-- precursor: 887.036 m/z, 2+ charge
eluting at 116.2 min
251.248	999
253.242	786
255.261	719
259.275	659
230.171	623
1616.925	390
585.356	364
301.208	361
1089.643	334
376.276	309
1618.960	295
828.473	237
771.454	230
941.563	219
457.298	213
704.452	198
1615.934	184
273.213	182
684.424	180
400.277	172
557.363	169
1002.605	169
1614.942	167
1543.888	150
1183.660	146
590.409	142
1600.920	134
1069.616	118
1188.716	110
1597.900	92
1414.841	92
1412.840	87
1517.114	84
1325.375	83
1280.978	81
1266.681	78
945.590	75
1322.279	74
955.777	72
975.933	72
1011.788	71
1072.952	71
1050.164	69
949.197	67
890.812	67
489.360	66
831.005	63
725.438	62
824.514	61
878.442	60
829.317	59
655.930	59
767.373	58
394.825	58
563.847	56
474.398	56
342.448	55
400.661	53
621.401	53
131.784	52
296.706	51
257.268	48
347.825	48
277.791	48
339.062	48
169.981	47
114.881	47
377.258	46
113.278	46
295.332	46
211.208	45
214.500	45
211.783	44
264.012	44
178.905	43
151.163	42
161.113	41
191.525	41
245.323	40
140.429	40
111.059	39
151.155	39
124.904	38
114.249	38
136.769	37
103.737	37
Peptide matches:
#1 [TMT6plex]-AVGQVSGLQNTLK[TMT6plex], high, 99%
Mods: a TMT 6/10/11-plex tag on the N-terminus and a TMT 6/10/11-plex tag on K13 | Intensity explained: 38% | Precursor neutral mass: 1772.057 Da
Fragment annotation:
230.171  tag ion
585.356  b4
301.208  b1
1089.643  y8
376.276  y1
828.473  b7
771.454  b6
941.563  b8
457.298  b3
704.452  y4
273.213  a1
684.424  b5
400.277  b2
557.363  a4
1002.605  y7
1183.660  b10
590.409  y3
1069.616  b9
1188.716  y9
945.590  y6
489.360  y2

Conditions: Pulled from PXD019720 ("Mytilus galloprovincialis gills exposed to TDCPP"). Sample origin: Mytilus galloprovincialis. Sample conditions: run type: fraction series; material: gills; mixed conditions: control, solvent control (acetone) and TDCPP 10 µg/L at 7 and 28 days; extract: high pH reversed-phase peptide fraction; fraction: fraction 7. Protein digestion was performed with trypsin. Mass spectrometer used: LTQ Orbitrap Elite.